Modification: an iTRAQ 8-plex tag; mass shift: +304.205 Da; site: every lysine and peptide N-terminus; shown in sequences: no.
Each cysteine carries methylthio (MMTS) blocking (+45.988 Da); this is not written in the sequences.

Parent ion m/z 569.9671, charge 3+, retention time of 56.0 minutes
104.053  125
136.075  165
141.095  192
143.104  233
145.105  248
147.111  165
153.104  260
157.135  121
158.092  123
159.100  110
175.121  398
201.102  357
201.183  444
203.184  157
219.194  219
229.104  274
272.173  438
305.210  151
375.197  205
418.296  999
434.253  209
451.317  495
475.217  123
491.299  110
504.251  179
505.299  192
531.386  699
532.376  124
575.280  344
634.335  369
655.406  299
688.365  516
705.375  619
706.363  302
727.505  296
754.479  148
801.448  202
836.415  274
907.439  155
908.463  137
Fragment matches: 175.121 -> y1; 375.197 -> y3; 575.280 -> y5; 688.365 -> y6; 801.448 -> y7; 434.253 -> b1; 505.299 -> b2; 634.335 -> b3; 705.375 -> b4; 836.415 -> b5; 907.439 -> b6; 158.092 -> y1-NH3; 104.053 -> immonium M
Top hit: EAEAMALLAEAER (99%)
Modifications: only the fixed ones
Molecular formula: C65[13C]7H122N19[15N]O25S
Error: -1.2 ppm
Explained intensity: 33%
Source protein: Alpha-soluble NSF attachment protein (NAPA, P54920)
Location: 7-19
Neutral mass: 1706.879 Da
Stretches of unproven order: A9-E10, A11-E12

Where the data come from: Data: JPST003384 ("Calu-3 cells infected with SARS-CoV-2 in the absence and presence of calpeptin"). Species of origin: Homo sapiens. The sample: strain: Calu-3; material: cells. The sample was digested using trypsin. The mass spectrometer was TripleTOF 5600.